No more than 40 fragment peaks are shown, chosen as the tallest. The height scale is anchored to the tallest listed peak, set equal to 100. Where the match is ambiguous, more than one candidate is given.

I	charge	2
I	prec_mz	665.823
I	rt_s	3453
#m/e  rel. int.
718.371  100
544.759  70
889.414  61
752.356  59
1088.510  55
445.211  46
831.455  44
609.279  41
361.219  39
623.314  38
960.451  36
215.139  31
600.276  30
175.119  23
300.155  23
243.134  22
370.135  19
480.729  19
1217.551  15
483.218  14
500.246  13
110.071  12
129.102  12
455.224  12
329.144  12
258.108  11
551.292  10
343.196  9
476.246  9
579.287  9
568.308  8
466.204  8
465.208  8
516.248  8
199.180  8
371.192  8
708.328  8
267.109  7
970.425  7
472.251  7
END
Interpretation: IEGAAHEFDSVR
How sure: near certain, 99%
Mods: none
Calculated mass: 1329.6313 Da
Bonds covered: 10 of 11
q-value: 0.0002
Observed mass: 1329.631 Da
Fragment ions: 175.119 [y1] | 361.219 [y3] | 476.246 [y4] | 623.314 [y5] | 752.356 [y6] | 889.414 [y7] | 445.211 [y7++] | 960.451 [y8] | 480.729 [y8++] | 516.248 [y9++] | 1088.510 [y10] | 544.759 [y10++] | 1217.551 [y11] | 609.279 [y11++] | 243.134 [b2] | 300.155 [b3] | 371.192 [b4] | 579.287 [b6] | 708.328 [b7] | 970.425 [b9] | 600.276 [y11-H2O++] | 215.139 [a2] | 343.196 [a4] | 551.292 [a6] | 258.108 [int EGA] | 267.109 [int HE] | 329.144 [int EGAA] | 110.071 [immonium H]

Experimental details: Sample details: organism: microbial mat metagenome (Epsilon- and Gammaproteobacteria); material: filamentous microbial biofilm; setting: shallow-water marine gas vent, about 3 m depth; extract: total protein, Laemmli buffer and urea, in-gel trypsin digest; method: label-free nanoLC-MS/MS, C18, Q Exactive HF, data-dependent acquisition. The digestion used trypsin.